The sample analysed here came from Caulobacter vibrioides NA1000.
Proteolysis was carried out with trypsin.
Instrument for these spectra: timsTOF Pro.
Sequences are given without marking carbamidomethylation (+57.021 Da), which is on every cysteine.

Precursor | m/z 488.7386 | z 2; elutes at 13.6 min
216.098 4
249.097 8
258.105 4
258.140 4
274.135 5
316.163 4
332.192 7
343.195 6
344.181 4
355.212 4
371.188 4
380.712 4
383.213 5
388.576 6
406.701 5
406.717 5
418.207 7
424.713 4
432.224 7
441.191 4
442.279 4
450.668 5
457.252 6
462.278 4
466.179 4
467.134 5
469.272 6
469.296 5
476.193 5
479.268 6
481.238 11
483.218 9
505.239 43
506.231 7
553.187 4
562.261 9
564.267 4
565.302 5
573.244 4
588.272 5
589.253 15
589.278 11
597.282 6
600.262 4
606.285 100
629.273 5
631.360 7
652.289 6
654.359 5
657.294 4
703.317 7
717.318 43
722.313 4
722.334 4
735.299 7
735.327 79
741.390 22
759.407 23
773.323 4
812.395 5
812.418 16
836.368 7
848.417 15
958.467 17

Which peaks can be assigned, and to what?
418.207 y3
505.239 y4
606.285 y5
735.327 y6
848.417 y7
424.713 y7(2+)
371.188 b4
588.272 y5-H2O
589.253 y5-NH3
717.318 y6-H2O
344.181 internal LET

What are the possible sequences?
1. GALETSNER [0.99]

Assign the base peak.
Ion: y5. m/z: 606.285. Corresponds to the last 5 residues (TSNER), charge 1+.

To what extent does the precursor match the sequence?
Error in ppm: +0.5 (calculated m/z 488.7383).

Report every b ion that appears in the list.
b4.